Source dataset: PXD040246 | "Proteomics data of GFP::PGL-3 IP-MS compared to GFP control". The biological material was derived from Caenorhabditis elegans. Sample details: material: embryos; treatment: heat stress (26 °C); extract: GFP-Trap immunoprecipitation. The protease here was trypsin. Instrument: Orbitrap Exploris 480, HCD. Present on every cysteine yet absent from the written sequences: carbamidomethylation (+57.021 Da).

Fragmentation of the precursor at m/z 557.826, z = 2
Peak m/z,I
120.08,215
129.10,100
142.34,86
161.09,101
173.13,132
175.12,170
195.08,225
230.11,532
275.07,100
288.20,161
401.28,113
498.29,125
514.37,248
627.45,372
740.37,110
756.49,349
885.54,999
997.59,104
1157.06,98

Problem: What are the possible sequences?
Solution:
  TQEELLILR (99%)

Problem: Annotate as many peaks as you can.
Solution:
175.12,y1
230.11,b2
288.20,y2
401.28,y3
498.29,y8-18^2+
514.37,y4
627.45,y5
756.49,y6
885.54,y7

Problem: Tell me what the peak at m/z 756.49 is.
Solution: The ion y6 gives the peak at m/z 756.49; it corresponds to the last 6 residues (ELLILR), charge 1+.